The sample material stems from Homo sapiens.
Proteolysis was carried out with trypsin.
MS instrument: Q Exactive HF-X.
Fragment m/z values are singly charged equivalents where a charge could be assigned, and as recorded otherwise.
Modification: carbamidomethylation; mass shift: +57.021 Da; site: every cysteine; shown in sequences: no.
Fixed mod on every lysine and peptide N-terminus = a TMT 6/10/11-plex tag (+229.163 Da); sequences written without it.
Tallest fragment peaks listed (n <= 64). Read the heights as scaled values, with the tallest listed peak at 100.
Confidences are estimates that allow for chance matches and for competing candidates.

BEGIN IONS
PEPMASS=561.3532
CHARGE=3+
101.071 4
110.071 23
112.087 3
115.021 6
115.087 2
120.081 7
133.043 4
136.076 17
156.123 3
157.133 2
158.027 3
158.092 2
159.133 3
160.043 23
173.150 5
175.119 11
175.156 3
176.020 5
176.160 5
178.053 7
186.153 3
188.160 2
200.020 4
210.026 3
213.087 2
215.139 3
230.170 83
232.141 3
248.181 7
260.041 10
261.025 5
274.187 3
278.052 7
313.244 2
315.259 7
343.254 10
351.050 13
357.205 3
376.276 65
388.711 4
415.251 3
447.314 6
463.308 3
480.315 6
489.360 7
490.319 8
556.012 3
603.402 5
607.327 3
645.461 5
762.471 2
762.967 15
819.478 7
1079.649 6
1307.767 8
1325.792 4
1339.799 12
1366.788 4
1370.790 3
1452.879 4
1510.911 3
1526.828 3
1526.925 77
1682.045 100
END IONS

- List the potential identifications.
  IYKSELNK
Estimated probability: 0.99

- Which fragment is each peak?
  136.076 → imm Y
230.170 → tag ion
315.259 → a1
343.254 → b1
376.276 → y1
490.319 → y2
603.402 → y3
819.478 → y5
1079.649 → b5
1339.799 → y7
1682.045 → parent

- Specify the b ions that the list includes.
  b1 and b5.